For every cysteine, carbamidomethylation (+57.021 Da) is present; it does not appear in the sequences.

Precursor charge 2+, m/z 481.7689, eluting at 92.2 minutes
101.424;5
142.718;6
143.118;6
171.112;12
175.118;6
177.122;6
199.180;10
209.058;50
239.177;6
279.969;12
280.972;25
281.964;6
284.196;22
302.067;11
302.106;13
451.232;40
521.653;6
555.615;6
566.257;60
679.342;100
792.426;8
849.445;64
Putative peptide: LGILDFER (99%)
Molecular formula: C44H71N11O13; Precursor error: -0.0 ppm; Share of listed intensity explained: 67%; Bond coverage: 6 of 7; Stretches of unproven order: F6-E7
Interpreted peaks:
* 143.12 = a2
* 171.11 = b2
* 175.12 = y1
* 284.20 = b3
* 451.23 = y3
* 566.26 = y4
* 679.34 = y5
* 792.43 = y6
* 849.45 = y7

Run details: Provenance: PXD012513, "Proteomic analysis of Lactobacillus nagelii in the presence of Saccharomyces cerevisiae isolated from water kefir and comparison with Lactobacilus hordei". The sample: organism: Liquorilactobacillus hordei; strain: TMW 1.1822; material: whole culture cells; treatment: none (single culture); time: 10 hour; medium: water kefir medium. Digestion: trypsin. MS/MS on Q Exactive HF, fragmentation by HCD.